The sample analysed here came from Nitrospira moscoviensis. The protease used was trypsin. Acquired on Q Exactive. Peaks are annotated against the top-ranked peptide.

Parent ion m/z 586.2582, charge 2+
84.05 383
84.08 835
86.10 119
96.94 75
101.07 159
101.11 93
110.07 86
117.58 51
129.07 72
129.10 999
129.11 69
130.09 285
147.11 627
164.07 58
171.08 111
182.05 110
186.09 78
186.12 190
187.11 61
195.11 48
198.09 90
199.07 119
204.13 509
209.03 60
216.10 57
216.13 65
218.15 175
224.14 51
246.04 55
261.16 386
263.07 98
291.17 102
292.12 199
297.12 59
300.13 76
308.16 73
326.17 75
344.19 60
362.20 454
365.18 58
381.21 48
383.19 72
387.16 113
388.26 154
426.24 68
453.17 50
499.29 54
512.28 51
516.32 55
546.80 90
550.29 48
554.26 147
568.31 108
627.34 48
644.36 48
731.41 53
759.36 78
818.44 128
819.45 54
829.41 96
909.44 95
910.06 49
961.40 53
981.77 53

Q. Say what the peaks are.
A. 129.10 y1-H2O; 84.08 immonium K-NH3; 147.11 y1; 204.13 y2; 362.20 y4; 84.05 immonium E-H2O; 130.09 y1-NH3; 186.12 y2-H2O; 554.26 precursor-CH4SO++; 199.07 b2-CH4SO; 291.17 y3; 263.07 b2; 909.44 y8; 101.11 immonium K; 198.09 int. ASG-H2O; 308.16 y6-H2O++; 187.11 y2-NH3; 344.19 y4-H2O; 216.10 int. ASG; 961.40 b9-CH4SO

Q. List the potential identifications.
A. DM(ox)EFRDASGK
P(correct): 98%

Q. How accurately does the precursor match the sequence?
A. With a calculated m/z of 586.2560, the error comes to +3.7 ppm.

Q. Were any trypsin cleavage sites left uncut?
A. Uncut after R5; total 1.

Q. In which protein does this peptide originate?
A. Putative Quinol-cytochrome c reductase, FeS subunit, modulated with PRC-barrel (Modular protein) (NITMOv2_0734, A0A0K2G8A8), residues 211 to 220.